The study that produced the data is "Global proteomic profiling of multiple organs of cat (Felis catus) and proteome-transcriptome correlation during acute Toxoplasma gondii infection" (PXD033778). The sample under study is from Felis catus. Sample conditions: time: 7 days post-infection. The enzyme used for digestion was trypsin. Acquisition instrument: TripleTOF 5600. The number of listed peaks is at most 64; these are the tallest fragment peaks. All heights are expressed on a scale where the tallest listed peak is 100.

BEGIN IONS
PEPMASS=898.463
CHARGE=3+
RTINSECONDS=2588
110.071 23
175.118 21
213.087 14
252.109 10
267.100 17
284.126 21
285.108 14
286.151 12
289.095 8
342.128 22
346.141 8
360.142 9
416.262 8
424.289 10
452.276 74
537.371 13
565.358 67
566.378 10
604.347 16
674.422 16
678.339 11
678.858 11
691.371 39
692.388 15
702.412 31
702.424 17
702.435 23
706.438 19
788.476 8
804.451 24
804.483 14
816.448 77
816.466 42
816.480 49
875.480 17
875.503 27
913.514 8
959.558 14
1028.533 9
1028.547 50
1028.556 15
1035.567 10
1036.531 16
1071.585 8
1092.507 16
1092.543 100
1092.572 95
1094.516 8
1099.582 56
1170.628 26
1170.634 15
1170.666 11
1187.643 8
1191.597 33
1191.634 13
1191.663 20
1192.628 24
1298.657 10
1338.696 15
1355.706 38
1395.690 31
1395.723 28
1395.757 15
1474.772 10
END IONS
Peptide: [iTRAQ8plex]-FLHNPDAAQGFVGC[Carbamidomethyl]ALSSTIQR
ID confidence: 99%
Chemical formula: C111[13C]7H185N34[15N]O35S; Cleavages seen: 18 of 21; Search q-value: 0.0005; Species: Felis catus; Measured neutral mass: 2692.367 Da; Order not shown by the fragments: G13-C14, S18-T19, I20-Q21
Matched peaks:
175.12: y1 +R
416.26: y3 +IQ
604.35: y5 +ST
691.37: y6 +S
804.45: y7 +L
875.50: y8 +A
1092.54: y10 +GC[Carbamidomethyl]
1191.60: y11 +V
1338.70: y12 +F
1395.69: y13 +G
452.28: b1 +[iTRAQ8plex]-F
565.36: b2 +L
702.42: b3 +H
816.47: b4 +N
913.51: b5 +P
1028.55: b6 +D
1099.58: b7 +A
1170.63: b8 +A
1298.66: b9 +Q
1355.71: b10 +G
286.15: y2-NH3
1036.53: b17-H2O^2
424.29: a1
537.37: a2
674.42: a3
1071.59: a7
213.09: int(PD)
252.11: int(HN)
284.13: int(PDA)
289.10: int(GC[Carbamidomethyl]A)
110.07: Imm-H